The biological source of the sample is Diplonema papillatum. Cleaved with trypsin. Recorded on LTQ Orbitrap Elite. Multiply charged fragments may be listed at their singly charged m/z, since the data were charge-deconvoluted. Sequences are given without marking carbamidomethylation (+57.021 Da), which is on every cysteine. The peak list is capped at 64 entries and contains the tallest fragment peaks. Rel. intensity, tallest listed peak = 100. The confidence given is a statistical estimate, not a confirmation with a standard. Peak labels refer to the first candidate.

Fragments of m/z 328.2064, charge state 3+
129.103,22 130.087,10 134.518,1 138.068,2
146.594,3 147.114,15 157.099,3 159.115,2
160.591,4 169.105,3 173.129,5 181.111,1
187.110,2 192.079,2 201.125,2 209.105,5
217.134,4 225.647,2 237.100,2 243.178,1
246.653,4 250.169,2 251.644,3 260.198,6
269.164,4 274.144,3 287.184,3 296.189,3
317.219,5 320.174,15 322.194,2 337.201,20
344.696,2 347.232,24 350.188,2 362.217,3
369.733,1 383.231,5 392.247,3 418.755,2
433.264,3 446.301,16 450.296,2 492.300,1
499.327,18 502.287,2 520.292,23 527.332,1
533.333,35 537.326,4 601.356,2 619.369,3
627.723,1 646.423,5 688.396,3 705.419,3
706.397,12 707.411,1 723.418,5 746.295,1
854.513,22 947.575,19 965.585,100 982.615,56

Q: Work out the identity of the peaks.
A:
129.103	y1-H2O
130.087	y1-NH3
147.114	y1
159.115	SV-CO internal
160.591	b3-NH3 2+
169.105	b3 2+
173.129	LS-CO internal
181.111	AH-CO internal
187.110	SV internal
201.125	LS internal
209.105	AH internal
217.134	b4-NH3 2+
225.647	b4 2+
260.198	y2
269.164	b5 2+
274.144	SVS internal
320.174	b3-NH3
337.201	b3
347.232	y3
362.217	b7 2+
383.231	y7-H2O 2+
392.247	y7 2+
418.755	b8 2+
433.264	b4-NH3
446.301	y4
520.292	b5-NH3
533.333	y5
537.326	b5
619.369	b6-NH3
646.423	y6
705.419	b7-H2O
706.397	b7-NH3
723.418	b7
854.513	y8
982.615	precursor

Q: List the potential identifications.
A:
1) KAHLSVSIK (confidence 0.99)

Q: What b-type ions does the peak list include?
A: b3, b4, b5, b7 and b8.

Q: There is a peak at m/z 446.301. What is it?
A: m/z 446.301 represents y4, namely the last 4 residues (VSIK), charge 1+.